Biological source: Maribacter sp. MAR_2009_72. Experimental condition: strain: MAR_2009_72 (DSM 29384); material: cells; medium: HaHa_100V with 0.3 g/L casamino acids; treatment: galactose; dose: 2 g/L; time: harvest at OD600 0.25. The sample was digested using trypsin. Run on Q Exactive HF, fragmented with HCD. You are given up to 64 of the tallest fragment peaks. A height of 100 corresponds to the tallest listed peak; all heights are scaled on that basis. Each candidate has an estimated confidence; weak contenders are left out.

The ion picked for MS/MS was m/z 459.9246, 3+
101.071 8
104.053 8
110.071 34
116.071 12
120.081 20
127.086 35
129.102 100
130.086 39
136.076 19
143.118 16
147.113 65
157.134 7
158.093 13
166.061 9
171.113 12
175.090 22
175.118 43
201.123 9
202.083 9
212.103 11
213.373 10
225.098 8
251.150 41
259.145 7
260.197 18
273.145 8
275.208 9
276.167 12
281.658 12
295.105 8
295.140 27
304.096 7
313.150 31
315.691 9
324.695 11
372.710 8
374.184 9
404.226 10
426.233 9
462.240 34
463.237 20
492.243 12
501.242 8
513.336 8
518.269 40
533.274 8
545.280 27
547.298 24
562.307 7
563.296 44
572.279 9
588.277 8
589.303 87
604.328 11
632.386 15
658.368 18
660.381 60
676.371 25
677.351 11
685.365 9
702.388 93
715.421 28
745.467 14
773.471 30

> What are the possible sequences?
{"LHPNTIIANQTR": "confident"}

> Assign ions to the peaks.
175.118: y1, 276.167: y2, 404.226: y3, 518.269: y4, 589.303: y5, 702.388: y6, 251.150: b2, 462.240: b4, 563.296: b5, 676.371: b6, 158.093: y1-NH3, 501.242: y4-NH3, 572.279: y5-NH3, 685.365: y6-NH3, 545.280: b5-H2O, 273.145: b5-H2O 2+, 658.368: b6-H2O, 295.140: internal-PNT-H2O, 313.150: internal-PNT, 426.233: internal-PNTI, 101.071: imm. Q, 110.071: imm. H

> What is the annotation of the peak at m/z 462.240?
The peak at m/z 462.240 belongs to b4, i.e. the first 4 residues (LHPN), charge 1+.

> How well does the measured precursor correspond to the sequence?
That is an error of -0.3 ppm, since the calculated m/z is 459.9248.

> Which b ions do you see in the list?
b2, b4, b5 and b6.